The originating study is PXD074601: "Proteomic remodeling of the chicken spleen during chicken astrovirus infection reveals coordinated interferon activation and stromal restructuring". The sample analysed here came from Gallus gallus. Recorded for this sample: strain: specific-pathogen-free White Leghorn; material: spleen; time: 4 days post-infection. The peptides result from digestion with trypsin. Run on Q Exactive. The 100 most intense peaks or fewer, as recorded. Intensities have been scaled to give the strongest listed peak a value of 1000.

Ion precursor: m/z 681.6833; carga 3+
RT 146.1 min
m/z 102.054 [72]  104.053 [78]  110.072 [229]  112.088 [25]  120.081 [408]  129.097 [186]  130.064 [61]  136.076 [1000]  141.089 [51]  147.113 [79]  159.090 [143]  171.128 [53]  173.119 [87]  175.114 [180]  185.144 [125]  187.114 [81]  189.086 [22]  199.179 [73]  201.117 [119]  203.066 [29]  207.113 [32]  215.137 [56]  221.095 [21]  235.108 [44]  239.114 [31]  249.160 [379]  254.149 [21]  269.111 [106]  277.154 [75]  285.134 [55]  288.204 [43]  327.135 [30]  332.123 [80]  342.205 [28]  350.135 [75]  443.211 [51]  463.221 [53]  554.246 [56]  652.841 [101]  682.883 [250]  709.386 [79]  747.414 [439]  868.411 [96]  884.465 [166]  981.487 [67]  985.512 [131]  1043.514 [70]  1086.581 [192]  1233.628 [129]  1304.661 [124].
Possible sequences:
  YLDSFLAFTTHPSQFLR	99%
Modifications: none | Elemental formula: C97H139N23O26 | Theoretical neutral mass: 2042.0262 Da | Precursor error: +0.9 ppm | Explained intensity: 63% | Backbone bonds with an ion: 9 of 16 | Species: Gallus gallus | Residues whose order the peaks leave open: Y1-L2, D3-F5, P12-F15, L16-R17
Interpreted peaks:
immonium H 110.072
immonium R-NH3 112.088
immonium F 120.081
immonium Y 136.076
int. DS 203.066
int. SF-CO 207.113
int. SF 235.108
int. TH 239.114
a2 249.160
b2 277.154
y2 288.204
int. DSF-H2O 332.123
int. DSF 350.135
int. LDSF 463.221
y11 2+ 652.841
y12 2+ 709.386
y6 747.414
y7 884.465
y8 985.512
y9 1086.581
y10 1233.628
y11 1304.661